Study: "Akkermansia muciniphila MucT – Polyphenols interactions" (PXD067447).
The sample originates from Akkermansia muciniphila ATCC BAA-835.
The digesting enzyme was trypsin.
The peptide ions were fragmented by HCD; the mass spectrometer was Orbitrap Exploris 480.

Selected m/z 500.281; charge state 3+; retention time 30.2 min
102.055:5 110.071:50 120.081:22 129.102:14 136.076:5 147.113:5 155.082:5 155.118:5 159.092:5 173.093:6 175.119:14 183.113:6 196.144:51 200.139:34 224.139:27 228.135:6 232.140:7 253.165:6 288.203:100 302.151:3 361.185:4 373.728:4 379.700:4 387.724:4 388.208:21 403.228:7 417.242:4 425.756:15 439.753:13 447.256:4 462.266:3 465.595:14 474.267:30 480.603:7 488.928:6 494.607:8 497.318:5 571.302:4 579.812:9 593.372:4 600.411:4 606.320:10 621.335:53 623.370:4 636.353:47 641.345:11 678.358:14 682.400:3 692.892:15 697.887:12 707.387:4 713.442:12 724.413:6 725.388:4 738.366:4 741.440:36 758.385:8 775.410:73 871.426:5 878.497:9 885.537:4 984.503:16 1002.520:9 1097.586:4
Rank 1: NLIRPFHFADLR (99%)
Modified residues: none | Calculated mass: 1497.8205 Da | Cleavages seen: 10 of 11 | Measured neutral mass: 1497.821 Da | Stretches of unproven order: P5-F6
Identified fragments:
175.119 y1+
288.203 y2+
403.228 y3+
474.267 y4+
621.335 y5+
379.700 y6++
1002.520 y8+
579.812 y9++
636.353 y10++
692.892 y11++
462.266 y11+++
228.135 b2+
497.318 b4+
741.440 b6+
878.497 b7+
439.753 b7++
606.320 b10++
984.503 y8-H2O+
571.302 y9-NH3++
724.413 b6-NH3+
200.139 a2+
713.442 a6+
494.607 prec-NH3+++
110.071 Imm-H
120.081 Imm-F